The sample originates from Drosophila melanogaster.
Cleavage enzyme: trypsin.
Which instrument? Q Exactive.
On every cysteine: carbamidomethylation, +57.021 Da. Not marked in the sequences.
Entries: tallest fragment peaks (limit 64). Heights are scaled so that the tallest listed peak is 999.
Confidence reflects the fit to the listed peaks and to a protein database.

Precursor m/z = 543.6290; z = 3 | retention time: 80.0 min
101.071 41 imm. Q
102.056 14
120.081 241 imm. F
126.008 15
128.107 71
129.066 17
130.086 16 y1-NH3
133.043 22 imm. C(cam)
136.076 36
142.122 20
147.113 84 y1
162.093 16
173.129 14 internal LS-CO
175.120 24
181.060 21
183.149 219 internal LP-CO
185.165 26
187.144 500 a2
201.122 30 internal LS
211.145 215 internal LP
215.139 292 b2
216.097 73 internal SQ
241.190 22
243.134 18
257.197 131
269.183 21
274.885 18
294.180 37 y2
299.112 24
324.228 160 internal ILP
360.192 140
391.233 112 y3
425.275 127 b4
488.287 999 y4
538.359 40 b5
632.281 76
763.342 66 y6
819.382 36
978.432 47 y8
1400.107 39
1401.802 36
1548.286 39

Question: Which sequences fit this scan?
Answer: TILPILSQCDPPFK
Confidence: 99%

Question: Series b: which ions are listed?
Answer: b2, b4 and b5.